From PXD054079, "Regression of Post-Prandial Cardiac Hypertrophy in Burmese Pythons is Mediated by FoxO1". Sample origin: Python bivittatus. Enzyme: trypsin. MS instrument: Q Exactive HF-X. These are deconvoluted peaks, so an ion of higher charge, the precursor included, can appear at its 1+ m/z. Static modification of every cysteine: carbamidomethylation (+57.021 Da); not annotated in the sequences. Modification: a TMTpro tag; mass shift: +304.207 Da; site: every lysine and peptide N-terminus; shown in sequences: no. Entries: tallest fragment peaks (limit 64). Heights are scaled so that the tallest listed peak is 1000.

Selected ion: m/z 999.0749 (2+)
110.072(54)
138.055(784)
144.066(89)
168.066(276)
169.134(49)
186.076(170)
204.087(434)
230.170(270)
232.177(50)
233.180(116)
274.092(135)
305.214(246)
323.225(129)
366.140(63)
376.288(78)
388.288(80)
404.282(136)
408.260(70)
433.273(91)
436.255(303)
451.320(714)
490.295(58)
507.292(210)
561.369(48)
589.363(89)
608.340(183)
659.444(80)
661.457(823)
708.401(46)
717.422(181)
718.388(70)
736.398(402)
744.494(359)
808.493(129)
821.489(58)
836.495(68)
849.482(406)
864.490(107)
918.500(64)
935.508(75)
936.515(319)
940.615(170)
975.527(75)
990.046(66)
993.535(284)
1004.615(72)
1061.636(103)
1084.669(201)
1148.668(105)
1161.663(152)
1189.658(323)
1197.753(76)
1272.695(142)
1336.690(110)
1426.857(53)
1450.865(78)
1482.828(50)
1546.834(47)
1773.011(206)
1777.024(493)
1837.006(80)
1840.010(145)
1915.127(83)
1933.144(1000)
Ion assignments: 451.32 -> y1, 661.46 -> y3, 808.49 -> y4, 1004.62 -> y6, 1061.64 -> y7, 1148.67 -> y8, 436.26 -> b1, 507.29 -> b2, 608.34 -> b3, 736.40 -> b4, 849.48 -> b5, 936.52 -> b6, 993.54 -> b7, 1189.66 -> b9, 1336.69 -> b10, 1546.83 -> b12, 744.49 -> y4-64, 940.62 -> y6-64, 1084.67 -> y8-64, 1197.75 -> y9-64, 1426.86 -> y11-64, 718.39 -> b4-18, 918.50 -> b6-18, 975.53 -> b7-18, 1272.70 -> b10-64, 1482.83 -> b12-64, 408.26 -> a1, 708.40 -> a4, 821.49 -> a5, 1161.66 -> a9, 305.21 -> intact tag
Peptide call: MATQLSGPVM(+15.99)PIK, confident, 99%
Mods: oxidation on M10
Molecular formula: C76[13C]14H155N17[15N]4O24S2
Theoretical neutral mass: 1996.1346 Da
Mass error: +0.3 ppm
Share of listed intensity explained: 52%
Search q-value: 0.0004
From protein: 60S ribosomal protein L13 (RPL13, A0A9F2R1H1)
Protein's organism: Python bivittatus
Residues whose order the peaks leave open: P8-V9, P11-I12